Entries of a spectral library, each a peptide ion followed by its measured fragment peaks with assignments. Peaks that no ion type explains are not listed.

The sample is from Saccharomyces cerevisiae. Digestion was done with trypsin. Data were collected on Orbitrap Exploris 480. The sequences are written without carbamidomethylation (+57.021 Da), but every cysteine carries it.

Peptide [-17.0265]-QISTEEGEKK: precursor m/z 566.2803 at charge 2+
BEGIN PEAKS
129.103 , 81 (y(1)-H2O+)
197.129 , 73 (a(2)+)
275.208 , 43 (y(2)+)
410.704 , 42 (y(7)++)
445.219 , 46 (y(8)-H2O++)
454.224 , 78 (y(8)++)
461.273 , 59 (y(4)+)
590.321 , 88 (y(5)+)
719.360 , 100 (y(6)+)
820.406 , 43 (y(7)+)
907.439 , 56 (y(8)+)
END PEAKS
How sure: near certain

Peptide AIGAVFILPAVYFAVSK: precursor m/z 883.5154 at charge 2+
BEGIN PEAKS
120.081 , 13 (imm F)
157.134 , 36 (a(2)+)
171.114 , 10 (internal IG)
185.130 , 20 (b(2)+)
228.135 , 30 (internal GAV)
234.145 , 15 (y(2)+)
242.151 , 85 (b(3)+)
247.145 , 16 (internal VF)
261.159 , 15 (internal FI)
268.166 , 18 (internal PAV)
285.192 , 35 (a(4)+)
313.185 , 59 (b(4)+)
318.183 , 12 (internal AVF)
360.227 , 8 (internal VFI)
375.205 , 15 (internal GAVF)
404.253 , 11 (y(4)+)
412.255 , 21 (b(5)+)
431.227 , 16 (internal PAVY)
481.243 , 10 (internal AVYF)
531.332 , 19 (a(6)+)
551.320 , 14 (y(5)+)
559.324 , 24 (b(6)+)
578.300 , 13 (internal PAVYF)
649.336 , 32 (internal PAVYFA)
672.401 , 18 (b(7)+)
714.382 , 21 (y(6)+)
813.446 , 11 (y(7)+)
981.545 , 100 (y(9)+)
1094.619 , 46 (y(10)+)
1095.629 , 54 (y(10)+ M+1)
1207.710 , 15 (y(11)+)
1354.780 , 23 (y(12)+)
END PEAKS
How sure: near certain

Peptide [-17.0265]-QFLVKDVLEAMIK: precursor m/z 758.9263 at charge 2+
BEGIN PEAKS
102.055 , 17 (imm E)
104.053 , 32 (imm M)
129.102 , 89 (y(1)-H2O+)
130.086 , 24 (y(1)-NH3+)
147.113 , 67 (y(1)+)
228.170 , 16 (internal VK)
260.197 , 53 (y(2)+)
343.194 , 13 (internal VKD)
372.194 , 55 (b(3)+)
391.238 , 15 (y(3)+)
462.273 , 36 (y(4)+)
523.798 , 45 (y(9)++)
573.326 , 20 (y(10)++)
591.307 , 13 (y(5)+)
704.406 , 21 (y(6)+)
714.381 , 38 (b(6)+)
803.461 , 52 (y(7)+)
813.444 , 29 (b(7)+)
900.492 , 24 (y(8)-H2O+)
918.498 , 100 (y(8)+)
926.534 , 23 (b(8)+)
1046.594 , 97 (y(9)+)
1055.574 , 17 (b(9)+)
1126.605 , 36 (b(10)+)
1145.660 , 17 (y(10)+)
1257.652 , 25 (b(11)+)
END PEAKS
How sure: near certain

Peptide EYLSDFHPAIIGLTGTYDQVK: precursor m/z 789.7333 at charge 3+
BEGIN PEAKS
110.071 , 23 (imm H)
120.081 , 20 (imm F)
129.102 , 23 (y(1)-H2O+)
136.075 , 52 (imm Y)
147.114 , 32 (y(1)+)
159.078 , 21 (internal TG)
201.125 , 20 (internal LS)
265.117 , 100 (a(2)+)
275.103 , 27 (b(2)-H2O+)
293.112 , 60 (b(2)+)
357.216 , 18 (y(3)-NH3+)
489.267 , 29 (y(4)+)
652.334 , 24 (y(5)+)
753.380 , 25 (y(6)+)
810.395 , 97 (y(7)+)
874.373 , 25 (b(7)-H2O+)
911.441 , 83 (y(8)+)
981.497 , 19 (y(18)++)
1042.467 , 36 (b(9)-H2O+)
1081.568 , 58 (y(10)+)
1155.551 , 45 (b(10)-H2O+)
1194.637 , 30 (y(11)+)
1325.660 , 32 (b(12)-H2O+)
1475.812 , 39 (y(14)+)
END PEAKS
How sure: near certain

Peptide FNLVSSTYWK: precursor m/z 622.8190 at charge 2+
BEGIN PEAKS
120.081 , 100 (imm F)
129.102 , 19 (y(1)-H2O+)
136.076 , 26 (imm Y)
147.114 , 11 (y(1)+)
159.093 , 16 (imm W)
234.125 , 16 (a(2)+)
245.092 , 29 (b(2)-NH3+)
262.118 , 98 (b(2)+)
333.191 , 37 (y(2)+)
375.202 , 21 (b(3)+)
496.254 , 12 (y(3)+)
684.340 , 12 (y(5)+)
771.368 , 88 (y(6)+)
870.445 , 74 (y(7)+)
966.499 , 59 (y(8)-NH3+)
983.520 , 37 (y(8)+)
1097.557 , 20 (y(9)+)
END PEAKS
How sure: near certain

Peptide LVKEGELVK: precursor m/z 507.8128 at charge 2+
BEGIN PEAKS
129.102 , 80 (y(1)-H2O+)
130.086 , 27 (y(1)-NH3+)
147.113 , 55 (y(1)+)
185.165 , 65 (a(2)+)
213.160 , 9 (b(2)+)
228.171 , 9 (y(2)-H2O+)
246.181 , 9 (y(2)+)
300.155 , 5 (internal GEL)
316.113 , 5 (internal EGE)
393.224 , 15 (y(7)-NH3++)
399.225 , 4 (internal GELV)
401.738 , 33 (y(7)++)
429.197 , 6 (internal EGEL)
451.272 , 16 (y(8)++)
470.306 , 5 (b(4)+)
545.333 , 19 (y(5)+)
656.359 , 33 (b(6)+)
674.369 , 47 (y(6)+)
769.443 , 6 (b(7)+)
784.444 , 5 (y(7)-H2O+)
802.465 , 100 (y(7)+)
868.523 , 4 (b(8)+)
901.528 , 11 (y(8)+)
END PEAKS
How sure: near certain